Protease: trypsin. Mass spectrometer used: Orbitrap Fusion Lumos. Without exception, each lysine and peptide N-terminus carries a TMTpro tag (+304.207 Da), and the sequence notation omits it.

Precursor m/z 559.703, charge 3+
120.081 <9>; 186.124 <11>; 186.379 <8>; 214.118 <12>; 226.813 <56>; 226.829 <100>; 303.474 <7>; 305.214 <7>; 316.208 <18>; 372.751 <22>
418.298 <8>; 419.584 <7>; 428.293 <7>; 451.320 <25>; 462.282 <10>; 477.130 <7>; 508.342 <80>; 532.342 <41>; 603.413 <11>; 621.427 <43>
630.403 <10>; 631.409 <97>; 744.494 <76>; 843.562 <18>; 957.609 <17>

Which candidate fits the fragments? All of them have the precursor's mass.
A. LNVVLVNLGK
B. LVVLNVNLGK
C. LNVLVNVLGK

C - LNVLVNVLGK. b and y ions matched to peaks: 8 for A, 6 for B and 10 for C.

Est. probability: 99%
Ions assigned:
b3	631.41
y2	508.34
b4	744.49
y3	621.43
b2	532.34
y1	451.32
b5	843.56
b6	957.61
int(NV)	214.12
int(NV-28)	186.12
a3	603.41
y9^2+	630.40
b1	418.30
tag ion	305.21